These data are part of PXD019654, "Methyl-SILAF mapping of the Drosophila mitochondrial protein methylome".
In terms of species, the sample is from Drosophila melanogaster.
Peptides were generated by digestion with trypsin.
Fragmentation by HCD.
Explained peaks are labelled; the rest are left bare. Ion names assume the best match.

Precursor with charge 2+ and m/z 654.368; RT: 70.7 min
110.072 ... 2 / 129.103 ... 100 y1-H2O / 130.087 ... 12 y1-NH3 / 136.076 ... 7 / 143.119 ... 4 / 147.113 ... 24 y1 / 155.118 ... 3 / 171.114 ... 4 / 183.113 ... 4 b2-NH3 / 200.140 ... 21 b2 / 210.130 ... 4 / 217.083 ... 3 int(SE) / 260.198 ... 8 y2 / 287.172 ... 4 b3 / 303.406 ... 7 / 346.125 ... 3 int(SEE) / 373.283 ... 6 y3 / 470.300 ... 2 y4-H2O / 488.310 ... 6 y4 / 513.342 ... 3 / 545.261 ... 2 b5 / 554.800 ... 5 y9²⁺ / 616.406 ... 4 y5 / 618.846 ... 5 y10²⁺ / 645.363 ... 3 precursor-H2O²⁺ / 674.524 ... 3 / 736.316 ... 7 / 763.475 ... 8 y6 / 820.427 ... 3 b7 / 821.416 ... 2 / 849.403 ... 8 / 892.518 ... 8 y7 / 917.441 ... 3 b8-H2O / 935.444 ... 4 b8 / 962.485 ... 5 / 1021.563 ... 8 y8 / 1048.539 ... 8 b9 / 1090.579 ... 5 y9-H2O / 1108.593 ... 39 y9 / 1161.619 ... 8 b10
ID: AKSEEFKDIIK
ID confidence: 0.99
Elemental formula: C59H98N14O19
Calculated monoisotopic mass: 1306.7133 Da
Intensity explained: 84%
Bonds covered: 10 of 10
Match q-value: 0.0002
Protein's organism: Drosophila melanogaster
Residues whose order the peaks leave open: none